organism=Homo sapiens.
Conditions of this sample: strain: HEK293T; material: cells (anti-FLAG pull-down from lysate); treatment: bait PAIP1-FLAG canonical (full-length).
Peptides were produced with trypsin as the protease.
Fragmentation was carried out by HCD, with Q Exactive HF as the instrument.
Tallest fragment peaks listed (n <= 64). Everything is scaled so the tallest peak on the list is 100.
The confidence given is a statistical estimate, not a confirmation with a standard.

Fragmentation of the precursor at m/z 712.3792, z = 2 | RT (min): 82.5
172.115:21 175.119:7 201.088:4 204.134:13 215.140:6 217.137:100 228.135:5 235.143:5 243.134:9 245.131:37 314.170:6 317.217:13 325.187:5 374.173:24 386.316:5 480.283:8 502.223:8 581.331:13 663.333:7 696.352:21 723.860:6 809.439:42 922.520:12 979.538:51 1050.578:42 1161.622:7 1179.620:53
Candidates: {"MLEAGILDTYLGK": 0.99}
Precursor error: +0.7 ppm; Bond coverage: 10 of 12; Protein: T-complex protein 1 subunit theta (CCT8, P50990); Taxon: Homo sapiens; Neutral mass: 1422.744 Da; Termini: one end was not made by the enzyme; Order not fixed by the main ion series: M1-L2, G12-K13
Fragment annotation:
201.09 internal-EA
204.13 y2+
215.14 internal-LE-CO
217.14 a2+
243.13 internal-LE
245.13 b2+
314.17 internal-LEA
317.22 y3+
374.17 b3+
480.28 y4+
581.33 y5+
696.35 y6+
809.44 y7+
922.52 y8+
979.54 y9+
1050.58 y10+
1161.62 y11-H2O+
1179.62 y11+